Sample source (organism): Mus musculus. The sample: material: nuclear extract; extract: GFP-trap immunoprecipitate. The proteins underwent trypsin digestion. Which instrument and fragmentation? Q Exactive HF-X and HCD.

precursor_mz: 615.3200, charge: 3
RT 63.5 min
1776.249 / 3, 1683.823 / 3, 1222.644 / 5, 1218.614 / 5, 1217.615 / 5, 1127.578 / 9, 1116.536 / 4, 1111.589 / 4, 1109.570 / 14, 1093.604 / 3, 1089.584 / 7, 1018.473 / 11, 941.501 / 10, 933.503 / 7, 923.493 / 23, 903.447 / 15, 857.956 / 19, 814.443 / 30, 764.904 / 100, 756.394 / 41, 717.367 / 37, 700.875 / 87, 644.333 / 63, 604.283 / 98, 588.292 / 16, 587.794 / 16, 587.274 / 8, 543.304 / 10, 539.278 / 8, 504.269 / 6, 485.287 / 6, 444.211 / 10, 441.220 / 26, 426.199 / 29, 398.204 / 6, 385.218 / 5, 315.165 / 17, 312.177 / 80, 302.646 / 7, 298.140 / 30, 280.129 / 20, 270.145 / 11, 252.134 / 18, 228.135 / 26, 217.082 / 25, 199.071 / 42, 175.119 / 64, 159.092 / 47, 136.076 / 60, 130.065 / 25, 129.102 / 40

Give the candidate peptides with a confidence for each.
ESVQILRDWLYEHR
Chance of being right: 99%

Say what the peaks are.
136.076 = immonium Y; 159.092 = immonium W; 175.119 = y1; 199.071 = b2-H2O; 217.082 = b2; 228.135 = internal VQ; 298.140 = b3-H2O; 302.646 = y4^2; 312.177 = y2; 315.165 = internal SVQ; 385.218 = internal LRD; 426.199 = b4-H2O; 441.220 = y3; 444.211 = b4; 539.278 = b5-H2O; 587.794 = y8^2; 588.292 = y8^2+i; 604.283 = y4; 644.333 = y9^2; 700.875 = y10^2; 717.367 = y5; 756.394 = y11-NH3^2; 764.904 = y11^2; 814.443 = y12^2; 857.956 = y13^2; 903.447 = y6; 923.493 = b8-H2O; 941.501 = b8; 1018.473 = y7; 1109.570 = b9-H2O; 1127.578 = b9

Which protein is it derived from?
Homeobox protein TGIF1 (Tgif1, P70284), residues 45 to 58.